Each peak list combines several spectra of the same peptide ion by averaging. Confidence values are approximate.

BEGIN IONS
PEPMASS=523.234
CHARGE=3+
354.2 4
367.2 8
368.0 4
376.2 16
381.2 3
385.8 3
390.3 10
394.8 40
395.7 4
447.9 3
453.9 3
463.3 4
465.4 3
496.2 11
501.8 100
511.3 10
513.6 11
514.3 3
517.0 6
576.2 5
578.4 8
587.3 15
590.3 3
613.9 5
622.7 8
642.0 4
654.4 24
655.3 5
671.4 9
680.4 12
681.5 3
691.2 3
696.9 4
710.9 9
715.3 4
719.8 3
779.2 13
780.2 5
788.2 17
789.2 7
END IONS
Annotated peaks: 576.2 (y5), 691.2 (y6 +D), 788.2 (y7 +P), 394.8 (y7^2), 463.3 (y8^2 +H), 513.6 (y9^2 +T), 587.3 (y10^2 +M[Oxidation]), 622.7 (y11^2 +A), 680.4 (y12^2 +D), 671.4 (y12-H2O^2), 789.2 (y7 isotope)
Interpretation: Q[Gln->pyro-Glu]PDAM[Oxidation]THPDGMQIK
Estimated probability: 99%
Molecular formula: C65H102N18O23S2
Theoretical neutral mass: 1566.6807 Da
Explained intensity: 32%
From protein: DNA-binding transcriptional dual regulator CRP (crp, P0ACJ8)
Residues: 154-167

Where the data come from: The sample originates from Escherichia coli. The spectra were recorded with CID fragmentation. MS2 resolution: low (0.5 m/z tolerance).